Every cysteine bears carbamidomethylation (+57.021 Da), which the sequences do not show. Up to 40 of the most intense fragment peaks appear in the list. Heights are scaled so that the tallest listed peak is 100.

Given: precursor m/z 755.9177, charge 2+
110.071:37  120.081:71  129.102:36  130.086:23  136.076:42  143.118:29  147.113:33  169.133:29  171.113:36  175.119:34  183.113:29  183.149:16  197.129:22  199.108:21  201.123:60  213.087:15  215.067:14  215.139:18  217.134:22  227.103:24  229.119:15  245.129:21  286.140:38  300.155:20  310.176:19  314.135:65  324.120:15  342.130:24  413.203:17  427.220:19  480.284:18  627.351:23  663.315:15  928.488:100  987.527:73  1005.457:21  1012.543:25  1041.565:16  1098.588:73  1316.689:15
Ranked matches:
- GLELGLPEEIVWR | 99%
Formula: C70H111N17O20
Monoisotopic mass: 1509.8191 Da
Mass error: +1.1 ppm
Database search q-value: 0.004
Protein match: GMP synthase [glutamine-hydrolyzing] (guaA, A0A857DLK2)
Location: 373-385
Taxon: Dehalobacter restrictus
Order not fixed by the main ion series: G1-L2, P7-W12
Peak labels: 143.12 = a2, 171.11 = b2, 175.12 = y1, 300.16 = b3, 928.49 = y7, 1041.57 = y8, 1098.59 = y9

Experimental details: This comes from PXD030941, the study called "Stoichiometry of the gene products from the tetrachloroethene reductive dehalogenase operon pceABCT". Source organism: Dehalobacter restrictus. The sample was digested using trypsin. MS2 spectra: HCD, acquired on Orbitrap Exploris 480.